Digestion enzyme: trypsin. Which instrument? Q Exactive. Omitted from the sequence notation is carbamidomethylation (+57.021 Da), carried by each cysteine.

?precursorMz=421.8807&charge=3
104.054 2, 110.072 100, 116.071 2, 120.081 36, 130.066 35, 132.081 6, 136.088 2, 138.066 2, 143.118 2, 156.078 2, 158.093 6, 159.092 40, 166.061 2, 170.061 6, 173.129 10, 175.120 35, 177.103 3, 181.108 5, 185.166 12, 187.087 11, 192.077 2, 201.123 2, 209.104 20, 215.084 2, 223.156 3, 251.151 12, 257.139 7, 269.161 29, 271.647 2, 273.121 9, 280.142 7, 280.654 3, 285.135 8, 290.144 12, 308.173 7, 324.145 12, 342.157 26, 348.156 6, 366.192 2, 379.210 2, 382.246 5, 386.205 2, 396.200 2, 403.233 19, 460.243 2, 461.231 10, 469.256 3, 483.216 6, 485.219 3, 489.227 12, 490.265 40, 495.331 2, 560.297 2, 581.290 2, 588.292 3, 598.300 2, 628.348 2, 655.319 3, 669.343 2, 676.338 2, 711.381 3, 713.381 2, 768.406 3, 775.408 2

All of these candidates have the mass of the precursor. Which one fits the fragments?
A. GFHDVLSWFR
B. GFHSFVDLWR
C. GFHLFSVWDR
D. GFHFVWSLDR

D, GFHFVWSLDR.

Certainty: 0.99
Matched peaks: imm. H 110.072, imm. F 120.081, y1-NH3+ 158.093, imm. W 159.092, internal SL-CO 173.129, y1+ 175.120, a2+ 177.103, b2-H2O+ 187.087, internal SL 201.123, internal FH-CO 257.139, y2-NH3+ 273.121, internal FH 285.135, y2+ 290.144, b3-H2O+ 324.145, b3+ 342.157, y6-H2O++ 379.210, y3-NH3+ 386.205, y3+ 403.233, a4+ 461.231, b4+ 489.227, y4+ 490.265, a5+ 560.297, b5+ 588.292, y5+ 676.338, y6+ 775.408